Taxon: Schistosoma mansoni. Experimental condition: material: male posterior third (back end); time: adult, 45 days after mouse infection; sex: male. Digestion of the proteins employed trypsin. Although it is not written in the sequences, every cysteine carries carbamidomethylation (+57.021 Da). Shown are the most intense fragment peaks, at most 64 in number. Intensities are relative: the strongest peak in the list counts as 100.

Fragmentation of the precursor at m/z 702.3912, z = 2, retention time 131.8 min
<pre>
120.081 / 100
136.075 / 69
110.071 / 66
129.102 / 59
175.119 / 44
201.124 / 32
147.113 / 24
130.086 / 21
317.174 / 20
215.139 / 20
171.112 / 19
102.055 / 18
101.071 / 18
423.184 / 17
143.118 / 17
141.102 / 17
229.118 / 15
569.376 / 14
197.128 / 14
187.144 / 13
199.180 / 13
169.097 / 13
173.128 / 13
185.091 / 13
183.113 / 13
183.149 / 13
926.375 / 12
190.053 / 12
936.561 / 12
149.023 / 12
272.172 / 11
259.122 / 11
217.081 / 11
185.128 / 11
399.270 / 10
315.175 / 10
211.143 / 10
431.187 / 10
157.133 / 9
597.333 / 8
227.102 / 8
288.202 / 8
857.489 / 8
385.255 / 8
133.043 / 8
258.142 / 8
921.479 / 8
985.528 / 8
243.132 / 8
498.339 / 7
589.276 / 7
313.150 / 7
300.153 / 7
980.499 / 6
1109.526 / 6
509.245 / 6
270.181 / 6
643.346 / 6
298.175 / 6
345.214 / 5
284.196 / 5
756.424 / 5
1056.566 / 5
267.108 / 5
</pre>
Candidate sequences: {"LGIAQTLM[Oxidation]NLASR": "probable"}
Theoretical neutral mass: 1402.7602 Da
Explained intensity: 13%
Neutral mass: 1402.768 Da
Order not shown by the fragments: L1-G2, A4-Q5, T6-S12
Annotation: immonium Q = 101.07; a2 = 143.12; b2 = 171.11; y1 = 175.12; b3 = 284.20; y3-H2O = 315.18; y8-CH4SO = 857.49; y8 = 921.48